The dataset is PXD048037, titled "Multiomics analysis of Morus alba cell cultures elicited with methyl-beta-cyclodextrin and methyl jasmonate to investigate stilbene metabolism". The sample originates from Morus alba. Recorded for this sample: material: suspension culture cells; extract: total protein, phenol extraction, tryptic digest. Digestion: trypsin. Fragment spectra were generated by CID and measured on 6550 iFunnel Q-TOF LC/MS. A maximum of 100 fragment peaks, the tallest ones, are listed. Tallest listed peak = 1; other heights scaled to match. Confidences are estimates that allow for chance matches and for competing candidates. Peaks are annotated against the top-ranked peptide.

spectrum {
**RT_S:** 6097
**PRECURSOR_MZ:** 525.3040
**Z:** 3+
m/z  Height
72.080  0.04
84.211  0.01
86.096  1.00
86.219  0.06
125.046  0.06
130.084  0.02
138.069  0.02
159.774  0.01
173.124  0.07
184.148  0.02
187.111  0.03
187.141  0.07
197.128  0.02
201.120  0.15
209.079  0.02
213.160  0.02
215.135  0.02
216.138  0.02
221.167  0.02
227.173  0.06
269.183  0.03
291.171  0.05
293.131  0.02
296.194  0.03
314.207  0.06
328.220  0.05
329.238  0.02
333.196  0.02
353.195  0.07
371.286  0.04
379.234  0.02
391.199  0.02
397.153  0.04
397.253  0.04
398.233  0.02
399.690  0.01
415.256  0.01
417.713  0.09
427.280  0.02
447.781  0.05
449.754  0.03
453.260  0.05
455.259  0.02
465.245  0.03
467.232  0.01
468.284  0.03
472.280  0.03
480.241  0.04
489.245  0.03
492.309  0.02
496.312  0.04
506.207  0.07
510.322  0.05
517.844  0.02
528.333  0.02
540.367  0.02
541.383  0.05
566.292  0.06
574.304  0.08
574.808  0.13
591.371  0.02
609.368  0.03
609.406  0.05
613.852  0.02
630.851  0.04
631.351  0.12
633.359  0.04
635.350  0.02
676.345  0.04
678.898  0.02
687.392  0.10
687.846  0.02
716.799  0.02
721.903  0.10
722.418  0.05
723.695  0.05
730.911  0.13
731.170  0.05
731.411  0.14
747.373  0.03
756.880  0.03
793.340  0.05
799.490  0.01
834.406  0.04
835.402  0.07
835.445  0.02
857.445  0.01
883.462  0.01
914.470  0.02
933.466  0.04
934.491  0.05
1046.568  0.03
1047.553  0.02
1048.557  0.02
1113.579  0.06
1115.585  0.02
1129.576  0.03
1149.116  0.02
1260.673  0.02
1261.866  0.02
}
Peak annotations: 291.171 y3, 676.345 y6, 747.373 y7, 834.406 y8, 417.713 y8 2+, 933.466 y9, 1046.568 y10, 574.304 y11 2+, 1260.673 y12, 630.851 y12 2+, 687.392 y13 2+, 730.911 y14 2+, 201.120 b2, 314.207 b3, 528.333 b5, 130.084 y1-NH3, 216.138 y2-H2O, 721.903 y14-H2O 2+, 296.194 b3-H2O, 510.322 b5-H2O, 633.359 b12-H2O 2+, 213.160 int. IV, 227.173 int. IL, 328.220 int. ILT, 415.256 int. SILT, 72.080 immonium V, 86.096 immonium L/I, 731.411 y14 2+ M+1
What it could be:
- ISILTIVSATFHGSK (99%)
Formula: C72H120N18O21
Precursor mass error: +1.7 ppm
Share of listed intensity explained: 51%
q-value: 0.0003
Neutral mass: 1572.890 Da